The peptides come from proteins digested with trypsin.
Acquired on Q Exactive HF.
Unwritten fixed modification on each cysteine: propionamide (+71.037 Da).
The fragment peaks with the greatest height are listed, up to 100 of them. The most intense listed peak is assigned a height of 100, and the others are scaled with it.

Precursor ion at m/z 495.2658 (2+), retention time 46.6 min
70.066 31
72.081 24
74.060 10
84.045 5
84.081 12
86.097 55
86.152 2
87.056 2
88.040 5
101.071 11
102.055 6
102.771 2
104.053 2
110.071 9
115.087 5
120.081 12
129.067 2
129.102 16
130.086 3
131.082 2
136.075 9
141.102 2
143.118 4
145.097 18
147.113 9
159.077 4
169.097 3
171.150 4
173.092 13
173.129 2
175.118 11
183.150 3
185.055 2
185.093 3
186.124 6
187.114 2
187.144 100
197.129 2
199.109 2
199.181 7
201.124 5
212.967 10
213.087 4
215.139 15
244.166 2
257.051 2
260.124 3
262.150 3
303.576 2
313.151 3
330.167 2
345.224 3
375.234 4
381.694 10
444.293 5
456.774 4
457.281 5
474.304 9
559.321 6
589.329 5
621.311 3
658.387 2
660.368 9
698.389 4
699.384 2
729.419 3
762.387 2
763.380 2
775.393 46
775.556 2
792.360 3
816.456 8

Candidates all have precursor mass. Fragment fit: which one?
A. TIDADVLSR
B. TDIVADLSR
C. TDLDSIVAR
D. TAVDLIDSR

Option A: TIDADVLSR. b and y ions that find a matching peak: 9 for A, 5 for B, 4 for C and 3 for D.

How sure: high
Ions assigned:
72.081 → V immonium
74.060 → a1
86.097 → L/I immonium
88.040 → D immonium
173.129 → internal-LS-CO
175.118 → y1
187.144 → a2
197.129 → b2-H2O
201.124 → internal-LS
215.139 → b2
262.150 → y2
330.167 → b3
375.234 → y3
457.281 → y4-NH3
474.304 → y4
589.329 → y5
660.368 → y6
775.393 → y7